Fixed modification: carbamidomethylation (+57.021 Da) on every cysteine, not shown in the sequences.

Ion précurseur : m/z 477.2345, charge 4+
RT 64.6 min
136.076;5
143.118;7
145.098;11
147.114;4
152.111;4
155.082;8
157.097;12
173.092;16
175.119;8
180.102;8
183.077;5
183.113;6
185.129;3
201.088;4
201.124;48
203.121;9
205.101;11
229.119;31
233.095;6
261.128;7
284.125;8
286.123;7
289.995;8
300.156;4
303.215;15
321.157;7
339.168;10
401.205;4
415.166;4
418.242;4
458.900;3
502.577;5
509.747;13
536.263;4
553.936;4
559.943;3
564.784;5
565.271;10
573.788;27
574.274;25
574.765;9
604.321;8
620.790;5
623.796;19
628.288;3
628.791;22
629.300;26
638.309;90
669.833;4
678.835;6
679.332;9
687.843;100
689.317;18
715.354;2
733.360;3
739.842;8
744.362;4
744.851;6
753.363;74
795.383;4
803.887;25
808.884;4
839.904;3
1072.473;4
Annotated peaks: 147.114 is y1 +K, 303.215 is y2 +R, 152.111 is y2^2+, 418.242 is y3 +D, 604.321 is y4 +W, 733.360 is y5 +E, 573.788 is y8^2+ +QRE, 638.309 is y9^2+ +E, 687.843 is y10^2+ +V, 458.900 is y10^3+, 753.363 is y11^2+ +M, 502.577 is y11^3+, 803.887 is y12^2+ +T, 536.263 is y12^3+, 559.943 is y13^3+ +A, 229.119 is b2 +VE, 300.156 is b3 +A, 401.205 is b4 +T, 744.851 is b12^2+, 715.354 is y5-H2O, 564.784 is y8-H2O^2+, 565.271 is y8-NH3^2+, 629.300 is y9-H2O^2+, 678.835 is y10-H2O^2+, 679.332 is y10-NH3^2+, 744.362 is y11-H2O^2+, 201.124 is a2, 145.098 is AT-CO internal, 155.082 is AT-H2O internal, 173.092 is AT internal, 183.077 is EA-H2O internal, 201.088 is EA internal, 205.101 is TM-CO internal, 233.095 is TM internal
Sequence: VEATMVEQREEWDRK 0.99
Modified residues: none | Elemental formula: C80H128N24O28S | Error: +2.0 ppm | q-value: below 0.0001 | Order taken from the database: V1-E2, Q8-E10

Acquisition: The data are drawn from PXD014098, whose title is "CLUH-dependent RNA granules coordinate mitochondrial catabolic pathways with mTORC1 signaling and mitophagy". The origin of the sample is Mus musculus. The sample: material: primary hepatocytes; genotype: liver-specific Cluh knockout. Proteolysis: trypsin. Data were collected with HCD fragmentation on Q Exactive.